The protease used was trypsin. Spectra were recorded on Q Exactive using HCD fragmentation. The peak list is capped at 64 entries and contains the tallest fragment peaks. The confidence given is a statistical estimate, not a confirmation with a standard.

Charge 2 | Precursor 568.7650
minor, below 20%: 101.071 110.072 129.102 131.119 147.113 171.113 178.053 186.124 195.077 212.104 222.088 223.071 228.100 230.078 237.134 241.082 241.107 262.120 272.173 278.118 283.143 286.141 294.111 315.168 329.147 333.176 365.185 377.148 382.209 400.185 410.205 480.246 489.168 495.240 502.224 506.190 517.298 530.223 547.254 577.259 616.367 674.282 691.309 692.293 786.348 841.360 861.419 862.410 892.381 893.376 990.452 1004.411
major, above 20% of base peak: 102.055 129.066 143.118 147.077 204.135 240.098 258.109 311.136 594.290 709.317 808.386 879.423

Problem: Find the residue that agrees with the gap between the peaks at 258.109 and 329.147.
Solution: Taking the difference yields 71.038, in agreement with alanine (A), residue mass 71.037.

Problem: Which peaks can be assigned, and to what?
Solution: 147.113 (y1), 204.135 (y2), 333.176 (y3), 480.246 (y4), 594.290 (y5), 709.317 (y6), 808.386 (y7), 879.423 (y8), 258.109 (b2), 329.147 (b3), 129.102 (y1-H2O), 186.124 (y2-H2O), 315.168 (y3-H2O), 577.259 (y5-NH3), 691.309 (y6-H2O), 692.293 (y6-NH3), 861.419 (y8-H2O), 990.452 (y9-NH3), 495.240 (y9-H2O++), 240.098 (b2-H2O), 241.082 (b2-NH3), 311.136 (b3-H2O), 410.205 (b4-H2O), 786.348 (b7-H2O), 102.055 (a1), 143.118 (int AV-CO), 171.113 (int AV), 230.078 (int DN), 262.120 (int NF), 286.141 (int AVD), 377.148 (int DNF), 400.185 (int AVDN), 506.190 (int DNFE), 101.071 (immonium Q)

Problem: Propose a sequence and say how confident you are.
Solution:
  EQAVDNFEGK 0.99

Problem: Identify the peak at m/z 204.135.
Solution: That's y2 at m/z 204.135, in other words the last 2 residues (GK), charge 1+.

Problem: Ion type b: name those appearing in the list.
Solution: b2 and b3.